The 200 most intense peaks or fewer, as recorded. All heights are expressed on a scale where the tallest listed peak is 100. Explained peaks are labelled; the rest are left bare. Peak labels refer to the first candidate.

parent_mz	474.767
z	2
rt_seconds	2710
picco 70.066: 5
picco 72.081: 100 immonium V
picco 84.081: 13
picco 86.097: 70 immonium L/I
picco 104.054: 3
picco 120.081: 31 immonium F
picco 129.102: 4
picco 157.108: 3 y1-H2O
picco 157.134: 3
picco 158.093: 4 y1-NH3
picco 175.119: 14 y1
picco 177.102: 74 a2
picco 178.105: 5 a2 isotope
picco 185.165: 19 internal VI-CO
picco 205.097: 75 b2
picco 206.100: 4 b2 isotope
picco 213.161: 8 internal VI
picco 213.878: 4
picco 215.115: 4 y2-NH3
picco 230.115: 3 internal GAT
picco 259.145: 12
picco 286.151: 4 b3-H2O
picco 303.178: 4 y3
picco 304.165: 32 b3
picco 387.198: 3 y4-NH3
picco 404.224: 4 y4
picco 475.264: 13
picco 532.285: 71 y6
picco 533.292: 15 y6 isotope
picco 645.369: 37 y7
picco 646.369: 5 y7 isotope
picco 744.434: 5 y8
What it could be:
#1 GFVIGATAGR: 0.99
Share of listed intensity explained: 91%; Neutral mass: 947.519 Da

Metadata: The sample material stems from Microbacterium sp. LEw-1055. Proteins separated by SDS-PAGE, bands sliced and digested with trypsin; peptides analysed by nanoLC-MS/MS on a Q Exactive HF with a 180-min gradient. Sample details: strain: Viu22. Peptides were produced with trypsin as the protease. Measurements were performed with Q Exactive HF as the instrument.